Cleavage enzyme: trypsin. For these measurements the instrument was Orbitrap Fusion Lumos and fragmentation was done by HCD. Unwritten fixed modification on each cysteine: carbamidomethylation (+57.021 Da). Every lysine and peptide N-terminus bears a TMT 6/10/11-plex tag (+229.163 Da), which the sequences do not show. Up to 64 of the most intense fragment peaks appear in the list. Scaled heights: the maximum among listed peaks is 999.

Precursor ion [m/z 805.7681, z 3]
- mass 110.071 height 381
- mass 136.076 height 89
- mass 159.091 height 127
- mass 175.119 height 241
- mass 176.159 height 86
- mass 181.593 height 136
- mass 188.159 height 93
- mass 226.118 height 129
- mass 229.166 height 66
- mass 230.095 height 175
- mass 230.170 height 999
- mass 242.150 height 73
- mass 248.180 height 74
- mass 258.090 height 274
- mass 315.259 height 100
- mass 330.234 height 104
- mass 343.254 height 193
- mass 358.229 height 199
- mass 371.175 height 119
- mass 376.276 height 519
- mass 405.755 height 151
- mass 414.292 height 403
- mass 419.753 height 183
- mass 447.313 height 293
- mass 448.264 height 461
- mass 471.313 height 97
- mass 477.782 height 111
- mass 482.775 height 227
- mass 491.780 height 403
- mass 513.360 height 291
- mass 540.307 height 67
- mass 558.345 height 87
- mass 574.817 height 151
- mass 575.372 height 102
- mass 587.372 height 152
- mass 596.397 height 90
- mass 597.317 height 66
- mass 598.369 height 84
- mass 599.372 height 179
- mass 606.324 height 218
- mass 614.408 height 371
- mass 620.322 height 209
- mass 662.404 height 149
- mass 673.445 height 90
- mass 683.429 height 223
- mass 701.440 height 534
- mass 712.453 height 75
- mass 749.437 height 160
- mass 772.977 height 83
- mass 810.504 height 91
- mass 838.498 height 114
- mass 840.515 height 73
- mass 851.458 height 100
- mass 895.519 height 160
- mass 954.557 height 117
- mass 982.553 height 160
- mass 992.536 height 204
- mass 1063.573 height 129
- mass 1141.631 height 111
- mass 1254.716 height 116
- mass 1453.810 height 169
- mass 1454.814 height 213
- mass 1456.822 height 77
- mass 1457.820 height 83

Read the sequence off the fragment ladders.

Converting the precursor at m/z 805.7681 (3+) to neutral mass gives 2414.282 Da.

y-ion ladder, read starting at the C-terminus, from H2O plus a proton (19.018):
y1 376.276: +357.258 = K(+229.16)
y2 447.313: +71.037 = A
y3 575.372: +128.059 = Q
y4 662.404: +87.032 = S
y5 749.437: +87.033 = S
y7 992.536: +243.099 = perhaps D + Q, or E + N, or G + W (order unknown)
y8 1063.573: +71.037 = A
From the final y ion to the full peptide (MH+): 1351.72 = residues left unassigned

b ions in order from the N-terminus, measured from a proton (1.007):
b1 343.254: +342.247 = L/I with the terminal +229.16
b2 414.292: +71.038 = A
b3 513.360: +99.068 = V
b4 614.408: +101.048 = T
b5 701.440: +87.032 = S
b6 838.498: +137.058 = H
b7 895.519: +57.021 = G
b8 982.553: +87.034 = S

b 982.553 plus y 1063.573 differs from the neutral mass plus two protons by 370.17 = residues left unassigned

Combined: LAVTSHGS<370.17>A<243.099>SSQAK. These steps give only the mass of each gap. I and L are not distinguished.

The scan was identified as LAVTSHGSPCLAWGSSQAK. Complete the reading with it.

370.17 Da is PC(cam)L, whose residues add up to 370.167.
243.099 Da is WG, whose residues add up to 243.101.
Whole peptide: calculated 2414.278 Da, measured 2414.282.

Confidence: 99%
Explained peaks: immonium H = 110.071 | immonium W = 159.091 | PC-CO internal = 230.095 | tag ion = 230.170 | PC internal = 258.090 | a1 = 315.259 | b1 = 343.254 | PCL internal = 371.175 | y1 = 376.276 | b2 = 414.292 | b6^2+ = 419.753 | y2 = 447.313 | b7^2+ = 448.264 | b8-H2O^2+ = 482.775 | b8^2+ = 491.780 | b3 = 513.360 | b9^2+ = 540.307 | y3-NH3 = 558.345 | y3 = 575.372 | b4-H2O = 596.397 | b4 = 614.408 | b10^2+ = 620.322 | y4 = 662.404 | a5 = 673.445 | b5-H2O = 683.429 | b5 = 701.440 | y5 = 749.437 | a6 = 810.504 | b6 = 838.498 | b7 = 895.519 | b8 = 982.553 | y7 = 992.536 | y8 = 1063.573
Likely co-fragmented peptide: QLQLQNQELLR, charge 2, m/z 806.47; its peaks: y1 = 175.119 | b2 = 471.313 | b3 = 599.372 | b4 = 712.453 | b5 = 840.515 | b6 = 954.557 | y9 = 1141.631 | y10 = 1254.716